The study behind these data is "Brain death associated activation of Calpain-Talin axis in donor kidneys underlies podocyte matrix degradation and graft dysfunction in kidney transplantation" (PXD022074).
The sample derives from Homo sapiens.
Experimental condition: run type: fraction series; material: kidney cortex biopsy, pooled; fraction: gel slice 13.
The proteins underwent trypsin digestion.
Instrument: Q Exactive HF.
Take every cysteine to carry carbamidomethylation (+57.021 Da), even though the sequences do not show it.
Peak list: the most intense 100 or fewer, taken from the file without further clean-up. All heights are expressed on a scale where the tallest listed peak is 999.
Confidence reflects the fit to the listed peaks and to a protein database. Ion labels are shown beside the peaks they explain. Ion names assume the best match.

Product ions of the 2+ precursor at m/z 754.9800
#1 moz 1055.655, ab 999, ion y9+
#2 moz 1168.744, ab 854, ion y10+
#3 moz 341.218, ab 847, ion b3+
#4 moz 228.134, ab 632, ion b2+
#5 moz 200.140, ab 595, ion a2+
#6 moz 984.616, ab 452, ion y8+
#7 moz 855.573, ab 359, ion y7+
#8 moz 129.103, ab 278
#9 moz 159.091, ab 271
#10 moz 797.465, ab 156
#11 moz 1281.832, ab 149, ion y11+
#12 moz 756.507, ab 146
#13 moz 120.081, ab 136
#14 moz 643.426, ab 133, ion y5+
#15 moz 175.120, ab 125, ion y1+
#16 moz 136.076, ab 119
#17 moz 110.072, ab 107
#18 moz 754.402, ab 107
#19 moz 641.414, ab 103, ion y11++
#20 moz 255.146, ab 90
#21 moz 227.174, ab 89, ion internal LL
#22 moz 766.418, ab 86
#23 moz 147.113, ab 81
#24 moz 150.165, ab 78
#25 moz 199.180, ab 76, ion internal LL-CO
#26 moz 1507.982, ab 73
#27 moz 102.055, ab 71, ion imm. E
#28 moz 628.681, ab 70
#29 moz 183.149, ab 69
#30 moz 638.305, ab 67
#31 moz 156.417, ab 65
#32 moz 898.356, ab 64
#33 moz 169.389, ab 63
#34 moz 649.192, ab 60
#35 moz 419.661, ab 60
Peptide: NLLLAEVINIIKR (99%)
Modifications: none; Elemental formula: C69H125N19O18; Calculated monoisotopic mass: 1507.9450 Da; Share of listed intensity explained: 71%; Bond coverage: 7 of 12; From protein: 4-aminobutyrate aminotransferase, mitochondrial (ABAT, P80404); Protein's organism: Homo sapiens; Neutral mass: 1507.945 Da; Residues whose order the peaks leave open: N1-L2, V7-I8, N9-K12